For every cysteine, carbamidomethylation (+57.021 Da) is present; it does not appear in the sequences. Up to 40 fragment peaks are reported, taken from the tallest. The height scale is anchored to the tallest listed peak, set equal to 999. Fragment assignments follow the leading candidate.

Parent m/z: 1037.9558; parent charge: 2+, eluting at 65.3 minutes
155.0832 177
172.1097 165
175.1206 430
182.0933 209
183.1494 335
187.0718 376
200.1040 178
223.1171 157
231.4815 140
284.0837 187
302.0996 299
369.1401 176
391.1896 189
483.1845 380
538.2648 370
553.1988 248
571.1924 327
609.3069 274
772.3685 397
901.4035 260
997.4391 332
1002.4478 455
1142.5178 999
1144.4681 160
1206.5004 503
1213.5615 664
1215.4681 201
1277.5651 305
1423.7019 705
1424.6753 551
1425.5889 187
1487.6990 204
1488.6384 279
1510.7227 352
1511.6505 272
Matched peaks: 1142.52 [y10-CH4SO], 1423.70 [y13-CH4SO], 1213.56 [y11-CH4SO], 1206.50 [y10], 1002.45 [y8], 175.12 [y1], 772.37 [y6], 483.18 [b5-H2O], 187.07 [GE internal], 538.26 [y4], 1510.72 [y14-CH4SO], 571.19 [b6-NH3], 1277.57 [y11], 302.10 [GED internal], 609.31 [y5], 901.40 [y7], 182.09 [b2-H2O], 1487.70 [y13], 391.19 [y3], 200.10 [b2], 369.14 [b4-NH3], 172.11 [a2]
Top candidate: QAGEDSPLAGM[Oxidation]TEYAFTDR
Chance of being right: 99%
Theoretical neutral mass: 2073.8949 Da
Intensity explained: 72%
Bond coverage: 11 of 18
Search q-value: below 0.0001
Protein's organism: Streptococcus pneumoniae

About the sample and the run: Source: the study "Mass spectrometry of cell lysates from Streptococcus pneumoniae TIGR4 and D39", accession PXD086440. The study covers Streptococcus pneumoniae TIGR4 and Streptococcus pneumoniae D39. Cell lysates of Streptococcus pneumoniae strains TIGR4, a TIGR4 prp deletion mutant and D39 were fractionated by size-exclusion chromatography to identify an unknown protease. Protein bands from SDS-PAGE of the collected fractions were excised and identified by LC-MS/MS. The sample was digested using trypsin. Data were collected on Q Exactive HF.